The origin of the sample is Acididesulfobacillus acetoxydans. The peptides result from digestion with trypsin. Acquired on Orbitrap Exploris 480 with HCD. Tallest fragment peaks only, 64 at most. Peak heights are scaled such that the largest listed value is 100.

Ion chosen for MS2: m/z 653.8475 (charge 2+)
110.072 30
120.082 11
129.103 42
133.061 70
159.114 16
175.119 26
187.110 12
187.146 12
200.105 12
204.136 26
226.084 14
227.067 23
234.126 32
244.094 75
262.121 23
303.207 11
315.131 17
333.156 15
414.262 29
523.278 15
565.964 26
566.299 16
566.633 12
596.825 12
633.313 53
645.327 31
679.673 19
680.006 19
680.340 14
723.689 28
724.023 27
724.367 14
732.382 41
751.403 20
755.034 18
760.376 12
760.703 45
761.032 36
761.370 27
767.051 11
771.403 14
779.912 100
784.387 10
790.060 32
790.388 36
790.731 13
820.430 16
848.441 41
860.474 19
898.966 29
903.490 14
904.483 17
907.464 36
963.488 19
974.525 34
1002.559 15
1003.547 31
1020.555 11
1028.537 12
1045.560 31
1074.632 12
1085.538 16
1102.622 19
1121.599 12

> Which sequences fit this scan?
NFANKVWNASR
Assignment confidence: 90%
Competing matches: n/a

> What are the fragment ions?
120.082	imm. F
175.119	y1
234.126	a2
262.121	b2
333.156	b3
523.278	y9++
596.825	y10++
633.313	y5
645.327	prec-NH3++
732.382	y6
860.474	y7
974.525	y8
1028.537	y9-NH3
1045.560	y9

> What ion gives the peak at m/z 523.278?
Ion: y9++. m/z: 523.278. Corresponds to the last 9 residues (ANKVWNASR), charge 2+.

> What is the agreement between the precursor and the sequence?
The computed m/z is 653.8362; the error is therefore +17.3 ppm.

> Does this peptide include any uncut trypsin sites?
The sequence shows 1: after K5.